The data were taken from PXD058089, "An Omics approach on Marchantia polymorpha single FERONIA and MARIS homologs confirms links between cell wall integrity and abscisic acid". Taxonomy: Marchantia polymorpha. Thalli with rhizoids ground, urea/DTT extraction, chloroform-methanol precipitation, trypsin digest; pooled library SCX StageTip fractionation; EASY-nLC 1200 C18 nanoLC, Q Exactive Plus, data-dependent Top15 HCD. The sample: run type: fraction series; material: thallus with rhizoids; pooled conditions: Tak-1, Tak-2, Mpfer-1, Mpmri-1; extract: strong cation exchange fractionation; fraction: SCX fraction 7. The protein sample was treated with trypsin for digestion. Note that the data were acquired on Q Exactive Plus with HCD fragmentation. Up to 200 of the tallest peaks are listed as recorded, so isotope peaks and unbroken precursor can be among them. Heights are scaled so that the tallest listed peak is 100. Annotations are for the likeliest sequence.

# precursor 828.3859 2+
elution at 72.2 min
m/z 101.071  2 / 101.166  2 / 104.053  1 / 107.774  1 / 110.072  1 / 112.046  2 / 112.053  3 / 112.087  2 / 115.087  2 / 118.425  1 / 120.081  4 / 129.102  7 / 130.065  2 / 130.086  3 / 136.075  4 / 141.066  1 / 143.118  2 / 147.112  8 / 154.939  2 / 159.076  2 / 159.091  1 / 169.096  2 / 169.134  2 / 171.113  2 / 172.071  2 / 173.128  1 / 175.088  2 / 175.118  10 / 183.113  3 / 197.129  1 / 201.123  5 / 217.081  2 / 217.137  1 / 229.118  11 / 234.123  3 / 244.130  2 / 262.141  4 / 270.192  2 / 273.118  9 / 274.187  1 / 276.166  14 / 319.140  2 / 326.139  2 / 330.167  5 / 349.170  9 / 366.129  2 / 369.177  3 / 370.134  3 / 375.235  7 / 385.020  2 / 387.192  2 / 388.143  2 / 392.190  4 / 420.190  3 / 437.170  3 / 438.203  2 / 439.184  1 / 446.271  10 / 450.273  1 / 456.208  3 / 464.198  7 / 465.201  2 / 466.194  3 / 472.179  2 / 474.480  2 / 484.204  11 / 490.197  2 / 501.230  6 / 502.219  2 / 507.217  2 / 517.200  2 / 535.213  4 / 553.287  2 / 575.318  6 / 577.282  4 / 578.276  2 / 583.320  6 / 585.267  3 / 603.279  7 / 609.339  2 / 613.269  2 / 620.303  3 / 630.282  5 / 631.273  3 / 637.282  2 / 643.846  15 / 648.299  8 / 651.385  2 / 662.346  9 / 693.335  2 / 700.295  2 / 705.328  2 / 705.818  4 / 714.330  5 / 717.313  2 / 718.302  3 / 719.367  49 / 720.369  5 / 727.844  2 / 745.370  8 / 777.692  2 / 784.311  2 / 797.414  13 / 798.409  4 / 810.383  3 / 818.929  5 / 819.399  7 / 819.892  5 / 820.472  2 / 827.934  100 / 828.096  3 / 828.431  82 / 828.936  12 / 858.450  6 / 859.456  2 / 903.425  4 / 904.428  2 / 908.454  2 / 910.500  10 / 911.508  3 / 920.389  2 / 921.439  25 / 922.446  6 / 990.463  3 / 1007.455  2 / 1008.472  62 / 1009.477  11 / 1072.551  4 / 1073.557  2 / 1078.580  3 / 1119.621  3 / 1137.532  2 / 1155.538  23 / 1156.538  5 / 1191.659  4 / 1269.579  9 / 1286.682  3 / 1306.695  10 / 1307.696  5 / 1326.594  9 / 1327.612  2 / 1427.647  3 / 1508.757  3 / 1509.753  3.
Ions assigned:
112.087  Imm-R-NH3
120.081  Imm-F
141.066  int. TG-H2O
143.118  int. AV-CO
159.076  int. TG
159.091  Imm-W
171.113  int. AV
172.071  int. GN
175.118  y1
201.123  a2
217.081  int. DT
229.118  b2
273.118  int. TGN
276.166  y2
319.140  int. GNF
330.167  b3
369.177  b4-H2O
375.235  y3
387.192  b4
388.143  int. DTGN
420.190  int. TGNF
446.271  y4
484.204  b5-NH3
501.230  b5
575.318  y5
578.276  y10++
620.303  a6
630.282  b6-H2O
631.273  b6-NH3
648.299  b6
662.346  y6
705.328  y13-H2O++
705.818  y13-NH3++
714.330  y13++
717.313  b7-H2O
718.302  b7-NH3
719.367  y7
720.369  y7 isotope
903.425  y8-H2O
904.428  y8-H2O isotope
921.439  y8
922.446  y8 isotope
990.463  y9-H2O
1008.472  y9
1009.477  y9 isotope
1137.532  y10-H2O
1155.538  y10
1156.538  y10 isotope
1269.579  y11
1326.594  y12
1427.647  y13
Peptide call: LDTGNFSW[Oxidation]GSEAVTR
P(correct): 90%
Lower-ranked matches: none
Precursor error: -0.9 ppm
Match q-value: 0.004
Protein: 40S ribosomal protein S8 (AXG93_4343s1180, A0A176VVF4)
Location: 61-75
Taxon: Marchantia polymorpha
Measured neutral mass: 1654.757 Da